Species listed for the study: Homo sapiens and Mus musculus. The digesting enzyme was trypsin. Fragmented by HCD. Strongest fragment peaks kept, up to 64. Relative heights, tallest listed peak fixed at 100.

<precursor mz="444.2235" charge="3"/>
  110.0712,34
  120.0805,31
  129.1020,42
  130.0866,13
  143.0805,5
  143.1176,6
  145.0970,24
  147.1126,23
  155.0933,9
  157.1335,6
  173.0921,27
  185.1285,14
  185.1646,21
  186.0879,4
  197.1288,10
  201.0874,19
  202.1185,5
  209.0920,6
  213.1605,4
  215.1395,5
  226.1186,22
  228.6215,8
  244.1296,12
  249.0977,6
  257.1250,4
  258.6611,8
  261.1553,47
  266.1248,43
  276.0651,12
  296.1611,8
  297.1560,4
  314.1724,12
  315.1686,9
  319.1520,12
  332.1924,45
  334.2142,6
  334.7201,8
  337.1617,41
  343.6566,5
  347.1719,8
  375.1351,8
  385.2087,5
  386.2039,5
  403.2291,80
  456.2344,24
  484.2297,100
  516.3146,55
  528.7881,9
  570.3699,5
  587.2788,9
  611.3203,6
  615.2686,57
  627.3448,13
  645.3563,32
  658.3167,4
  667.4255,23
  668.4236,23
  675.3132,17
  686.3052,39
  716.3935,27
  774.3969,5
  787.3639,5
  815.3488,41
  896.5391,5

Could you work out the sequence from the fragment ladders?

Precursor m/z = 444.2235, charge = 3+, neutral mass = 1329.649 Da.

From a start of water plus a proton (19.018), the y ions read from the C-terminal end:
y1 147.1126: +128.0948 = K
y2 261.1553: +114.0427 = N
y3 332.1924: +71.0371 = A
y4 403.2291: +71.0367 = A
y5 516.3146: +113.0855 = L/I
y6 645.3563: +129.0417 = E
y7 716.3935: +71.0372 = A
From the last y ion to the whole peptide (MH+): 614.26 = a stretch that the mass alone does not identify

Here is the b series, read from the N-terminus and starting from a proton (1.007):
b2 266.1248: +265.1175 = a gap that may be H + Q (this step gives no order)
b3 337.1617: +71.0369 = A
b4 484.2297: +147.0680 = F
b5 615.2686: +131.0389 = M
b6 686.3052: +71.0366 = A
b7 815.3488: +129.0436 = E

What the steps support is [265.1175 Da]AFMAELAANK; they leave the rest open. L = Leu or Ile.

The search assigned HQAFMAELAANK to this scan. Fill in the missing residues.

265.1175 = HQ (calculated 265.117)
Total: 1329.650 Da calculated, 1329.649 Da from the precursor.

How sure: confident, 99%
Peak annotations: y1 +K 147.11, y2 +N 261.16, y3 +A 332.19, y4 +A 403.23, y4^2+ 202.12, y5 +L 516.31, y5^2+ 258.66, y6 +E 645.36, y7 +A 716.39, b2 +HQ 266.12, b3 +A 337.16, b4 +F 484.23, b5 +M 615.27, b6 +A 686.31, b6^2+ 343.66, b7 +E 815.35, y1-H2O 129.10, y1-NH3 130.09, y2-NH3 244.13, y3-NH3 315.17, y4-NH3 386.20, y6-H2O 627.34, y6-H2O^2+ 314.17, b2-NH3 249.10, b3-H2O 319.15, a4 456.23, a5 587.28, a6 658.32, int(AA) 143.08, int(LA-CO) 157.13, int(AE-CO) 173.09, int(LA) 185.13, int(AN) 186.09, int(AE) 201.09, int(AAN) 257.13, int(QAF) 347.17, int(AELA) 385.21, immonium H 110.07, immonium F 120.08